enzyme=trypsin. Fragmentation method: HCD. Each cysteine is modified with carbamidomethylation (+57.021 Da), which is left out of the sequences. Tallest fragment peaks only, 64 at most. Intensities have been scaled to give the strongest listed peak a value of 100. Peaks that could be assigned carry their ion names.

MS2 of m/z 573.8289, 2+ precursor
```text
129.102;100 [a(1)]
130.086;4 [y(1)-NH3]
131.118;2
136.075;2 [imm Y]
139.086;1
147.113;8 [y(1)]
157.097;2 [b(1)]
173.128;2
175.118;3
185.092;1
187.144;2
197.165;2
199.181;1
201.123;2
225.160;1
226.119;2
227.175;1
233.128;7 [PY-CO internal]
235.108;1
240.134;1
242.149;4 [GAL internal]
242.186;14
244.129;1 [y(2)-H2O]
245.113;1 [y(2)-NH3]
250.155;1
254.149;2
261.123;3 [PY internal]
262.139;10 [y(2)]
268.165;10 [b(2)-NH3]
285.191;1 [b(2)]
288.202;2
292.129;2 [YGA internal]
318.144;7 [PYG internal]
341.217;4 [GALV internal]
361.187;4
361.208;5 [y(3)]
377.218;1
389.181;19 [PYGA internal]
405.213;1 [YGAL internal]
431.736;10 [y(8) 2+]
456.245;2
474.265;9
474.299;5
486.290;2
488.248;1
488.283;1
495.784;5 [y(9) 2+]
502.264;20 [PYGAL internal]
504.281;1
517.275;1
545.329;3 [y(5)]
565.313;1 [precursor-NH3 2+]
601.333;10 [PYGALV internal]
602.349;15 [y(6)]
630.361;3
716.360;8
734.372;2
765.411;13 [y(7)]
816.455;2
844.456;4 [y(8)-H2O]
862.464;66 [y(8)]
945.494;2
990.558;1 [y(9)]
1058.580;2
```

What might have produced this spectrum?
  [+43.0058]-LKPYGALVDK (confident, 99%)

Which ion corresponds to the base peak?
m/z 129.102 is a(1): the first residue (L), charge 1+, minus CO.